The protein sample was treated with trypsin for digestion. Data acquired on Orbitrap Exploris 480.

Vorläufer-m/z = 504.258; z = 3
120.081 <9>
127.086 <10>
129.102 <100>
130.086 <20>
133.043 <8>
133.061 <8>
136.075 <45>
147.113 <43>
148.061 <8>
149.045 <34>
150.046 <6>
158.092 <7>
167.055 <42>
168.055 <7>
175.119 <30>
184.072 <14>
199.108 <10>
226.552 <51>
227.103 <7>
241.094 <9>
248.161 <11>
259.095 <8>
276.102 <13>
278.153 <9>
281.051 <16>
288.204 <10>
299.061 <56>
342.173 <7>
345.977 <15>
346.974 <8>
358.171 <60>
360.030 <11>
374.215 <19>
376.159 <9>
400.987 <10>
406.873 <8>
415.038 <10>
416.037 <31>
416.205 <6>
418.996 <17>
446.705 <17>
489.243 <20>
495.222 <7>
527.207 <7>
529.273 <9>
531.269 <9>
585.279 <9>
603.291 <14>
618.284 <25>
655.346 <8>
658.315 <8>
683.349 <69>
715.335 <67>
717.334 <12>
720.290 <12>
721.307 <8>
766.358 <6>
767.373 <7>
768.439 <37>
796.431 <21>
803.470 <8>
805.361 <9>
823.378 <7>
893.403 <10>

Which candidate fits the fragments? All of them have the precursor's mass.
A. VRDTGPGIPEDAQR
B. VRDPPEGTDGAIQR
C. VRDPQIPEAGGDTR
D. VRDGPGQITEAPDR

A fits best. Series b and y, matched ions: 10 for A, 1 for B, 1 for C and 1 for D.

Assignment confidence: 0.99
Peak assignments: 120.081 b2-NH3(2+); 158.092 y1-NH3; 175.119 y1; 342.173 b7(2+); 358.171 y6(2+); 374.215 y3; 489.243 y4; 529.273 b5; 618.284 y5; 683.349 b7; 715.335 y6; 768.439 a8; 796.431 b8